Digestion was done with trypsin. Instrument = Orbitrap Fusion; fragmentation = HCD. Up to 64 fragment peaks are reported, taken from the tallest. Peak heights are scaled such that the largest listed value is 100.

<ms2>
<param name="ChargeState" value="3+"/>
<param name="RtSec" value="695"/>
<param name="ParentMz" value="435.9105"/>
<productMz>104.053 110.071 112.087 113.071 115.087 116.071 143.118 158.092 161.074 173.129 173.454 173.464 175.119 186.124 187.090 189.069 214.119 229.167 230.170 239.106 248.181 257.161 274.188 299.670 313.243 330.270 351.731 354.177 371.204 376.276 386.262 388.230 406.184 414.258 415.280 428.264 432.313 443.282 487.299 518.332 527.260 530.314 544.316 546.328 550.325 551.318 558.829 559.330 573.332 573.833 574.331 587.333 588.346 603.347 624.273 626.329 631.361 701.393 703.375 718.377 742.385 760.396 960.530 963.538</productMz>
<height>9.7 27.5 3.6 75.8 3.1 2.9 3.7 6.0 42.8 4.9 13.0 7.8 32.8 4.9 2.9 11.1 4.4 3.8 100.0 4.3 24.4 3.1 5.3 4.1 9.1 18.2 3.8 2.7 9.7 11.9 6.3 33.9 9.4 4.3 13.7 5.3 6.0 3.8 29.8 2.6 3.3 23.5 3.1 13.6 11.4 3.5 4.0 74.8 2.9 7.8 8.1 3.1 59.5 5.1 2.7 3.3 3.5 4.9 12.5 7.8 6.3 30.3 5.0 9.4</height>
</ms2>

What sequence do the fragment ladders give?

The precursor is at m/z 435.9105, its charge is 3+, and its neutral mass is 1304.710 Da.

y ladder, starting at 19.018 for water plus a proton, read from the C-terminus:
y1 175.119: +156.101 = R
y2 274.188: +99.069 = V
y3 388.230: +114.042 = N
y4 487.299: +99.069 = V
y5 588.346: +101.047 = T
y6 703.375: +115.029 = D
y7 760.396: +57.021 = G
MH+ exceeds the last y ion by 545.32, corresponding to residues not identified by this step

b ions in order from the N-terminus, measured from a proton (1.007):
b2 189.069: +188.062 = a gap that could be G + M, or S + T
b3 546.328: +357.259 = K(+229.16)
b4 603.347: +57.019 = G
b5 718.377: +115.030 = D

The steps fix [188.062]K[TMT6plex]GDTVNVR, where a mass stands for residues that they leave open.

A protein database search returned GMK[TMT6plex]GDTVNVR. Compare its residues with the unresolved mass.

Gap 188.062 -> GM (188.062)
Peptide mass: 1304.707 Da (calculated).

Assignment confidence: 0.99
Fragment annotation:
  104.053 immonium M
  112.087 immonium R-NH3
  158.092 y1-NH3
  161.074 a2
  175.119 y1
  186.124 internal VN-CO
  189.069 b2
  214.119 internal VN
  230.170 cleaved tag
  257.161 y2-NH3
  274.188 y2
  371.204 y3-NH3
  388.230 y3
  487.299 y4
  518.332 a3
  530.314 internal K[TMT6plex]GD
  546.328 b3
  550.325 y8-H2O^2
  559.330 y8^2
  588.346 y5
  603.347 b4
  631.361 internal K[TMT6plex]GDT
  703.375 y6
  718.377 b5
  742.385 y7-H2O
  760.396 y7